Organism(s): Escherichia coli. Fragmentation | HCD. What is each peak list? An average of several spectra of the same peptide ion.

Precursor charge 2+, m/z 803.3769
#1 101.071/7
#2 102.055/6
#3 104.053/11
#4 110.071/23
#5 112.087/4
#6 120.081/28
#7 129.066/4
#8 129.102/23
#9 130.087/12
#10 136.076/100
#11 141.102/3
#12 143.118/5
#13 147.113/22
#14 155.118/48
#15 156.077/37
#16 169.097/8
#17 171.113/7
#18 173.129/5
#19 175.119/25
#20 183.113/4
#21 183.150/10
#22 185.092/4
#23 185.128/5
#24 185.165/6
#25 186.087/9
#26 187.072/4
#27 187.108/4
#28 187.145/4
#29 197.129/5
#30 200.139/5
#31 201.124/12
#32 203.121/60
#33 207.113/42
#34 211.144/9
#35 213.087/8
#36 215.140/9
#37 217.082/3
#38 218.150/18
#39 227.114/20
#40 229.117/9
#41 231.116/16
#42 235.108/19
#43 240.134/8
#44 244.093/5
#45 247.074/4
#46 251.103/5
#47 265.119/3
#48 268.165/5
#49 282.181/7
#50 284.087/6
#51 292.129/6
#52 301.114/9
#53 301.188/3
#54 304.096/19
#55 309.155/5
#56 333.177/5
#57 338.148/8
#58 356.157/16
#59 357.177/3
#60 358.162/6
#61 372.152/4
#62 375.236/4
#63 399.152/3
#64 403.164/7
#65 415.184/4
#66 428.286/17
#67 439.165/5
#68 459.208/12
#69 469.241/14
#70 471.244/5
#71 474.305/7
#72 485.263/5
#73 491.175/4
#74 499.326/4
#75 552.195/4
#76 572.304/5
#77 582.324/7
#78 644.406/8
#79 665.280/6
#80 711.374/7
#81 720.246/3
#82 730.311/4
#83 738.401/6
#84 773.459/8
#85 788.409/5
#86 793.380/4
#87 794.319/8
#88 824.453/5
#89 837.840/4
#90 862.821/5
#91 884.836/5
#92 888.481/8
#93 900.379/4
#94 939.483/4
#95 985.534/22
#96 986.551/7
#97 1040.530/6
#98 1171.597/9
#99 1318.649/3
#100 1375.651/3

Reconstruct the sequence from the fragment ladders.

The neutral mass of the precursor (m/z 803.3769, 2+) is 1604.739 Da.

y series, reading in from the C-terminus, initial value water plus a proton (19.018):
y1 156.077: +137.059 = H
y2 227.114: +71.037 = A
y3 356.157: +129.043 = E
y4 469.241: +113.084 = L/I
y5 582.324: +113.083 = L/I
y6 711.374: +129.050 = E
y7 824.453: +113.079 = L/I
y8 939.483: +115.030 = D
y9 1040.530: +101.047 = T
y 1375.651: +335.121 = an unresolved gap
Spacing between the final y ion and MH+: 230.10 = a gap that may be E + T, or M + V (this step gives no order)

We read the b series from the N-terminus, starting from a proton (1.007):
b2 231.116: +230.109 = a gap that may be E + T, or M + V (this step gives no order)
b4 403.164: +172.048 = a gap that may be D + G (this step gives no order)

Between the cleavages of b 403.164 and y 1040.530, by the precursor mass: 163.06 = Y

Together the steps give <230.109><172.048>YTDLELLEAH, with each open stretch written as its mass. I and L are not distinguished.

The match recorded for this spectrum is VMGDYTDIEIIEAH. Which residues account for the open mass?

- VM: calculated 230.109, observed 230.109
- GD: calculated 172.048, observed 172.048
The peptide's calculated mass is 1604.739 Da.

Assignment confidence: 99%
Interpreted peaks:
102.055 → E immonium
104.053 → M immonium
110.071 → H immonium
136.076 → Y immonium
156.077 → y1
203.121 → a2
227.114 → y2
231.116 → b2
304.096 → internal-MGD
338.148 → y3-H2O
356.157 → y3
358.162 → internal-DIE
403.164 → b4
459.208 → internal-TDIE
469.241 → y4
471.244 → internal-DIEI
485.263 → internal-EIIE
582.324 → y5
711.374 → y6
824.453 → y7
939.483 → y8
1040.530 → y9
1375.651 → y12